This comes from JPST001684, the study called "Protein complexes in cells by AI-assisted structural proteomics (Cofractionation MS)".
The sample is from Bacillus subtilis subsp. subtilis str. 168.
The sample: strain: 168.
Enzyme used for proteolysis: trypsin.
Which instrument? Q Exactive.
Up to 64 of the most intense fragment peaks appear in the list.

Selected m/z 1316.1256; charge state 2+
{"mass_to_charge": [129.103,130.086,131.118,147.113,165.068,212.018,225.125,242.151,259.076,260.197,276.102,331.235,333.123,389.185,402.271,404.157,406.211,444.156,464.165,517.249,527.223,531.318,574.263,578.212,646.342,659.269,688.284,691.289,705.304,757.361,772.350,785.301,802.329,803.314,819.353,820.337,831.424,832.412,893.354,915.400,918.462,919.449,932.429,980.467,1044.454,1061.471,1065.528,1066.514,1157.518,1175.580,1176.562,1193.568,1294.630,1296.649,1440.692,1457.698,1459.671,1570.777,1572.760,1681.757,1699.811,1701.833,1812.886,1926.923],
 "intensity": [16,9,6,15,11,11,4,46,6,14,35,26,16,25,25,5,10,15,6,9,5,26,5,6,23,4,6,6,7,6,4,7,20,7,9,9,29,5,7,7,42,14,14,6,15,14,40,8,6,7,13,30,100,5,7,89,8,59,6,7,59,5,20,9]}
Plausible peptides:
1) LQM(ox)QGMNLELYTQFSGQDEAALK [99%]
Mods: oxidation on M3
Calculated monoisotopic mass: 2630.2356 Da
Intensity explained: 84%
Bonds covered: 20 of 22
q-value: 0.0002
From protein: Trigger factor (tig, P80698)
Position in protein: 324-346
Species: Bacillus subtilis
Neutral mass: 2630.237 Da
Order not shown by the fragments: L1-Q2, G16-Q17
Identified fragments: 129.103 (y1-H2O), 130.086 (y1-NH3), 147.113 (y1), 225.125 (b2-NH3), 242.151 (b2), 260.197 (y2), 276.102 (int QM(ox)), 331.235 (y3), 333.123 (int M(ox)QG), 389.185 (b3), 402.271 (y4), 404.157 (int QM(ox)Q), 464.165 (int M(ox)QGM), 517.249 (b4), 531.318 (y5), 574.263 (b5), 646.342 (y6), 688.284 (b6-NH3), 705.304 (b6), 757.361 (y7-NH3), 802.329 (b7-NH3), 819.353 (b7), 831.424 (y8), 915.400 (b8-NH3), 918.462 (y9), 932.429 (b8), 1044.454 (b9-NH3), 1061.471 (b9), 1065.528 (y10), 1157.518 (b10-NH3), 1175.580 (y11-H2O), 1176.562 (y11-NH3), 1193.568 (y11), 1294.630 (y12), 1440.692 (y13-NH3), 1457.698 (y13), 1570.777 (y14), 1699.811 (y15), 1812.886 (y16), 1926.923 (y17)